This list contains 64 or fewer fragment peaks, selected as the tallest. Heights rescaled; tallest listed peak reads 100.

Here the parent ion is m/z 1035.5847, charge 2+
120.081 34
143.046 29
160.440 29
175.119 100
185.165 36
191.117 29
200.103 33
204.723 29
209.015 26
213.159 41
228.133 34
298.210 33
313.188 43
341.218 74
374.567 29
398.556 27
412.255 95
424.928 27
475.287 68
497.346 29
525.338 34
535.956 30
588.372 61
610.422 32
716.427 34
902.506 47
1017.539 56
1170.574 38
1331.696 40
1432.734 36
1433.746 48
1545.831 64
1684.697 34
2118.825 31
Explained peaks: y(4) = 475.287 | y(5) = 588.372 | y(6) = 716.427 | y(7) = 902.506 | y(11) = 1331.696 | y(12) = 1432.734 | y(13) = 1545.831 | b(2) = 213.159 | b(3) = 341.218 | b(4) = 412.255 | b(5) = 525.338 | a(2) = 185.165 | a(5) = 497.346 | int. QA = 200.103 | int. VQ = 228.133 | int. ALL = 298.210 | int. QAL = 313.188 | y(12) isotope = 1433.746
Interpretation: IVQALLTNESVWQISLQK (confidence 99%)
Modifications: none | Calculated mass: 2069.1521 Da | Error: +1.3 ppm | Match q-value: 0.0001 | Taxon: Homo sapiens | Neutral mass: 2069.155 Da | Stretches of unproven order: I1-V2, N8-V11, S15-K18

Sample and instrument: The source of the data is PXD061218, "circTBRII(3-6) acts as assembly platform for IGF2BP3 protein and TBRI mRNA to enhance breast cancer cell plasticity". Source species: Homo sapiens. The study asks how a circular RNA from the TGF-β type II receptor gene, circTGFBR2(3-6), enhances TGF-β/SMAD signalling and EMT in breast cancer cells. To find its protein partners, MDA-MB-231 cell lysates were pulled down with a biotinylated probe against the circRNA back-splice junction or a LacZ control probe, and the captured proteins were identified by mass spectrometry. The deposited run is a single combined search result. Sample conditions: strain: MDA-MB-231; material: cell lysate; extract: RNA pull-down with biotinylated antisense probe, on-bead tryptic digest. Digestion protease: trypsin. Fragmentation was carried out by HCD, with Orbitrap Exploris 480 as the instrument.